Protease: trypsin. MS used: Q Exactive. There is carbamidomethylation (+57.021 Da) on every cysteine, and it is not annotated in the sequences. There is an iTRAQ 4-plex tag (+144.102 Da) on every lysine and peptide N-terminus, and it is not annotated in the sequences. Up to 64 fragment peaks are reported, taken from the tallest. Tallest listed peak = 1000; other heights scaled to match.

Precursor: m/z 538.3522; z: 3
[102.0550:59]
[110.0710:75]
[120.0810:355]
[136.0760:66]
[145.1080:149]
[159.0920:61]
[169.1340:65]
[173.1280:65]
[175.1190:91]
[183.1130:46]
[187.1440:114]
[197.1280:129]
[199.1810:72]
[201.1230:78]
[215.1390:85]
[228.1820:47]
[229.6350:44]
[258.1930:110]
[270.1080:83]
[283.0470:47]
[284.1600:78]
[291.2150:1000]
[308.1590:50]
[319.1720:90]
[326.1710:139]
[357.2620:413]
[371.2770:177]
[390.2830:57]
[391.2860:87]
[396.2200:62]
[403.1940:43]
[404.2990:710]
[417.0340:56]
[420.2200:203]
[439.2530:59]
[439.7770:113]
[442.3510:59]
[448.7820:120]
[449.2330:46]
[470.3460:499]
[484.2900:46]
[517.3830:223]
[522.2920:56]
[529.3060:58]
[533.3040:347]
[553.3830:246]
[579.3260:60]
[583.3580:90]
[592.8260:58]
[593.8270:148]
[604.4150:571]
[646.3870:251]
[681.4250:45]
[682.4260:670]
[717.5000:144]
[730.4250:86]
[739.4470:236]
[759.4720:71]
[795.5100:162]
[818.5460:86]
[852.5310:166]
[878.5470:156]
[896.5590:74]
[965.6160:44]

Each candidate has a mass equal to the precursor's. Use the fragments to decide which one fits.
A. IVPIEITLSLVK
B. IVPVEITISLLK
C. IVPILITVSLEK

(B)

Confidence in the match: almost certain, 99%
Fragment assignments: 102.06 = imm. E | 145.11 = tag ion | 169.13 = int VP-CO | 173.13 = int IS-CO | 183.11 = int IS-H2O | 187.14 = int IT-CO | 197.13 = int VP | 201.12 = int IS | 215.14 = int IT | 258.19 = b1 | 291.22 = y1 | 308.16 = int PVE-H2O | 326.17 = int PVE | 357.26 = b2 | 404.30 = y2 | 439.25 = int PVEI | 517.38 = y3 | 553.38 = b4 | 604.42 = y4 | 682.43 = b5 | 717.50 = y5 | 795.51 = b6 | 818.55 = y6 | 878.55 = b7-H2O | 896.56 = b7